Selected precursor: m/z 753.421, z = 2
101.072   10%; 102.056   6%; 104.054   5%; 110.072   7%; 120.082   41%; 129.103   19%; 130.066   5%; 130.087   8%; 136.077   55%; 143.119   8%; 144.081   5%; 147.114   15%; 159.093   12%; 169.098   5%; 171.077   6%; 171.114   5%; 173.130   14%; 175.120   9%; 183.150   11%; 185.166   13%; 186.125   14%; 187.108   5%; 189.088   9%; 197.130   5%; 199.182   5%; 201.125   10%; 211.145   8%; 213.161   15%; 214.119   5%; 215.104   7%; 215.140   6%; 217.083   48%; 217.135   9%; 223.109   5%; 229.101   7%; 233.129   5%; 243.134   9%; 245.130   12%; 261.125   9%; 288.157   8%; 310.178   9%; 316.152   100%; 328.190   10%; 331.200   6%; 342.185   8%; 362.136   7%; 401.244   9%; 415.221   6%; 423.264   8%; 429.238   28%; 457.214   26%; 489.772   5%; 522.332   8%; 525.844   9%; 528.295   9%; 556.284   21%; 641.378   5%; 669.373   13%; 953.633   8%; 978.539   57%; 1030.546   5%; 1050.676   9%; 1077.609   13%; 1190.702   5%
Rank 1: TDVIVPMLDVLYK
Match confidence: 0.99
Formula: C70H116N14O20S
Calculated monoisotopic mass: 1504.8211 Da
Organism: Candida albicans
Measured neutral mass: 1504.827 Da
Fragment annotation: b(3) 316.152, y(8) 978.539, immonium Y 136.077, b(2) 217.083, b(4) 429.238, internal-PMLD 457.214, internal-PMLDV 556.284, y(1)-H2O 129.103, internal-VI 213.161, y(1) 147.114, y(9) 1077.609, internal-PMLDVL 669.373, internal-VI-CO 185.166, internal-DVI 328.190, y(2) 310.178, a(2) 189.088, a(4) 401.244, y(3) 423.264, y(4) 522.332, y(1)-NH3 130.087, internal-PML 342.185, a(3) 288.157, internal-DV 215.104, internal-PM 229.101, internal-DV-CO 187.108, internal-VP 197.130, y(10) 1190.702, y(8)(2+) 489.772, immonium M 104.054

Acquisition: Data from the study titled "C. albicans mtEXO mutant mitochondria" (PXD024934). In terms of species, the sample is from Candida albicans. Sample details: material: isolated mitochondria; extract: FASP trypsin digest. Proteins were proteolysed with trypsin. Spectra were acquired by HCD fragmentation; the instrument was LTQ Orbitrap Elite.